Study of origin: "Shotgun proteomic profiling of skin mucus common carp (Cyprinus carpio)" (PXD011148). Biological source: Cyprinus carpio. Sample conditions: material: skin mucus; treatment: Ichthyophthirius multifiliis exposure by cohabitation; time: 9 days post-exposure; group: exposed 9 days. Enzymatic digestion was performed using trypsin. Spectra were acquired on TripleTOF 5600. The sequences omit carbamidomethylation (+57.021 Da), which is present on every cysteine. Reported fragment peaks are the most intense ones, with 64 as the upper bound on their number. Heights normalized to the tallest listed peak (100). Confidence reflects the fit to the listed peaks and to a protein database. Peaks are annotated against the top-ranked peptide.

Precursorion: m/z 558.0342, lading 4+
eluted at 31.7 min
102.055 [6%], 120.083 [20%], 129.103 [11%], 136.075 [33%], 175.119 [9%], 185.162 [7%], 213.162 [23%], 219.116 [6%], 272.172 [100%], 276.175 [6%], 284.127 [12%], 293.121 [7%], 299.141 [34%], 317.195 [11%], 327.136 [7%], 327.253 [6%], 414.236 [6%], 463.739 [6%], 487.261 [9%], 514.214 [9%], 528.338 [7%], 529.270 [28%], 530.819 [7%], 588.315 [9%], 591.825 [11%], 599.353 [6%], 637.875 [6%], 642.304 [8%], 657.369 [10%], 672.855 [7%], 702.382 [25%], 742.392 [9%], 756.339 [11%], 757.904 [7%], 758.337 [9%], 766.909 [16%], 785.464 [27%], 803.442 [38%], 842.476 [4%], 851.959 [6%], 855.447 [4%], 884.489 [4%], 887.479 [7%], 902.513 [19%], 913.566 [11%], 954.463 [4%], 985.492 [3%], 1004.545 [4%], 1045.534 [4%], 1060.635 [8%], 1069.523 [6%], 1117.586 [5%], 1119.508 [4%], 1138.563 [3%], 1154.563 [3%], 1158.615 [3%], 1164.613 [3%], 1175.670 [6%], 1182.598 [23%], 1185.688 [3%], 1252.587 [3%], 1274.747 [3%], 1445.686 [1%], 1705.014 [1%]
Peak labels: 102.055: immonium E | 120.083: immonium F | 136.075: immonium Y | 175.119: y1 | 284.127: int(PDA) | 299.141: a2 | 317.195: y3 | 327.136: b2 | 529.270: y5 | 530.819: y9++ | 637.875: y11++ | 657.369: y6 | 702.382: y12++ | 757.904: y13-H2O++ | 766.909: y13++ | 785.464: y7 | 851.959: y15++ | 887.479: y16++ | 913.566: y8 | 1060.635: y9 | 1158.615: y10-NH3 | 1175.670: y10 | 1274.747: y11
Possible peptides: {"YYEAGLEEVDFKKKPDAAR": "very strong, 99%"}
Theoretical neutral mass: 2228.1113 Da; Precursor mass error: -1.6 ppm; Share of listed intensity explained: 42%; Stretches of unproven order: G5-L6, P15-D16